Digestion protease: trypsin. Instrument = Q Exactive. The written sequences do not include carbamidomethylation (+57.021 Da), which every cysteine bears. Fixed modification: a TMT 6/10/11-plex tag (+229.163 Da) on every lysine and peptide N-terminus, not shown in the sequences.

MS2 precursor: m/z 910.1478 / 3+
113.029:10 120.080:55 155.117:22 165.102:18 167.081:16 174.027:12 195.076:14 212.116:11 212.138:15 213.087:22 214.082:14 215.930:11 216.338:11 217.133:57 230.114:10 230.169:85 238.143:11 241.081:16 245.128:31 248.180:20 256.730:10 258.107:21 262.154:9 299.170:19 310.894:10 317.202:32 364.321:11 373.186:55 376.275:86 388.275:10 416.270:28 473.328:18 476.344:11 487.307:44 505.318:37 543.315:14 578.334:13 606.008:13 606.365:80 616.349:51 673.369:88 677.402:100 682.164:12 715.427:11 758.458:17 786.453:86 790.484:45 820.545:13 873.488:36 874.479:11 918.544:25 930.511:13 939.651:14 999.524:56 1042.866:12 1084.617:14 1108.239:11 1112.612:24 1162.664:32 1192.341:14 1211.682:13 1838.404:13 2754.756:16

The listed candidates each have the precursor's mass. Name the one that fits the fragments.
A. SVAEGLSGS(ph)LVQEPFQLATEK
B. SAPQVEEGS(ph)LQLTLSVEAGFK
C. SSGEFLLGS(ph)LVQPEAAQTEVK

The answer is SVAEGLSGS(ph)LVQEPFQLATEK, option A.

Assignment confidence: near certain
Annotation:
120.080 → F immonium
217.133 → internal PF-CO
230.114 → internal QE-CO
230.169 → whole tag
245.128 → internal PF
258.107 → internal QE
317.202 → b1+
373.186 → internal PFQ
376.275 → y1+
388.275 → a2+
416.270 → b2+
487.307 → b3+
505.318 → y2+
606.365 → y3+
616.349 → b4+
673.369 → b5+
677.402 → y4+
758.458 → a6+
786.453 → b6+
790.484 → y5+
873.488 → b7+
918.544 → y6+
930.511 → b8+
999.524 → b9-H3PO4+
1112.612 → b10-H3PO4+
1162.664 → y8+
1211.682 → b11-H3PO4+